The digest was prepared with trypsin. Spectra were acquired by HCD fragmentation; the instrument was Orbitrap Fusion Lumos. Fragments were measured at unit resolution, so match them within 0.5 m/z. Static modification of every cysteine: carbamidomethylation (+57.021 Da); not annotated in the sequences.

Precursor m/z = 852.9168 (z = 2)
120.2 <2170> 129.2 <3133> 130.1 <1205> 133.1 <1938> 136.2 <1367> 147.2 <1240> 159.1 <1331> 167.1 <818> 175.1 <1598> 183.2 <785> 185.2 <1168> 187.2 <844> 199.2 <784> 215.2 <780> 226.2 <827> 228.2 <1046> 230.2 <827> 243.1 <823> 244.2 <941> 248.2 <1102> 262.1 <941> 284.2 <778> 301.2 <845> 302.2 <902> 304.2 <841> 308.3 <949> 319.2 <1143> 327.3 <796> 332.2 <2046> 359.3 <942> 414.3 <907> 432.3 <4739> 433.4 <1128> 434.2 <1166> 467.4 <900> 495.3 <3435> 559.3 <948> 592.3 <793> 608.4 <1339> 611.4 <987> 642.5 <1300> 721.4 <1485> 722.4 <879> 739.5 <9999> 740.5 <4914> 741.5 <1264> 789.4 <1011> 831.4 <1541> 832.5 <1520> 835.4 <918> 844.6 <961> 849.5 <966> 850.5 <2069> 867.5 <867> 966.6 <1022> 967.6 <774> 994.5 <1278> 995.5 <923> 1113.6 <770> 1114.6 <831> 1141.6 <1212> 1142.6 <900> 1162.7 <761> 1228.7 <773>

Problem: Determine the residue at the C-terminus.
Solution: Lysine, symbol K.

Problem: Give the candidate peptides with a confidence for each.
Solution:
* SACSADFVQPPLPSTK 99%

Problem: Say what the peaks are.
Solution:
120.2: imm. F
129.2: y1-H2O
147.2: y1
159.1: b2
230.2: y2-H2O
248.2: y2
301.2: b3-H2O
319.2: b3
414.3: y4-H2O
432.3: y4
433.4: y4 13C
434.2: y8²⁺
592.3: b6
642.5: y6
721.4: b7-H2O or y7-H2O
739.5: y7
740.5: y7 13C
849.5: y8-H2O
850.5: y8-NH3
867.5: y8
966.6: y9
967.6: y9 13C
1113.6: y10
1228.7: y11

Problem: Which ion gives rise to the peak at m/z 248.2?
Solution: Ion: y2. m/z: 248.2. Corresponds to the last 2 residues (TK), charge 1+.

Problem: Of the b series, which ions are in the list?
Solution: b2, b3 and b6.

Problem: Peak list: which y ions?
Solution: y1, y2, y4, y6, y7, y8, y9, y10 and y11.